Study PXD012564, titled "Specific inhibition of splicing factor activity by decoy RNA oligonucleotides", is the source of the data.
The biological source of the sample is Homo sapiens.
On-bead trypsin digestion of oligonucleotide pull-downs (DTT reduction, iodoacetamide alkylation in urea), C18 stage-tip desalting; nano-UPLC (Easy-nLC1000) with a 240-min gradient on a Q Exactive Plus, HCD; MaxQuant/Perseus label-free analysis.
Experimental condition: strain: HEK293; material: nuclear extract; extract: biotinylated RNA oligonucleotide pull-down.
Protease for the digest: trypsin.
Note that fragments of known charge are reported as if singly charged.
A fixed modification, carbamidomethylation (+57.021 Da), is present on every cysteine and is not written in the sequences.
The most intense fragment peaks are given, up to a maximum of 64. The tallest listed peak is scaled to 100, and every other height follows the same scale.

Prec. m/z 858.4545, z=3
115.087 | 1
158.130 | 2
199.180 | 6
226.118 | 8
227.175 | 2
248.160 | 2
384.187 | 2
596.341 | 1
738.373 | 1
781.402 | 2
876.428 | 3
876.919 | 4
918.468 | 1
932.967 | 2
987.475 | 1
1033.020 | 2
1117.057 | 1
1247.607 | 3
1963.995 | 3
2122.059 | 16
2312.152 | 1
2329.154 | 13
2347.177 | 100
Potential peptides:
#1 LLPQGTVIFEDISIEHFEGTVTK	almost certain
Monoisotopic mass: 2572.3425 Da
Share of listed intensity explained: 95%
Cleavages seen: 11 of 22
Fragment assignments: 248.160 -> y2; 781.402 -> y7; 918.468 -> y8; 1247.607 -> y11; 738.373 -> y13^2; 876.428 -> y15^2; 932.967 -> y16^2; 1963.995 -> y17; 1033.020 -> y18^2; 2122.059 -> y19; 2347.177 -> y21; 227.175 -> b2; 1117.057 -> y20-NH3^2; 2329.154 -> y21-H2O; 199.180 -> a2; 226.118 -> int. PQ; 384.187 -> int. PQGT; 596.341 -> int. PQGTVI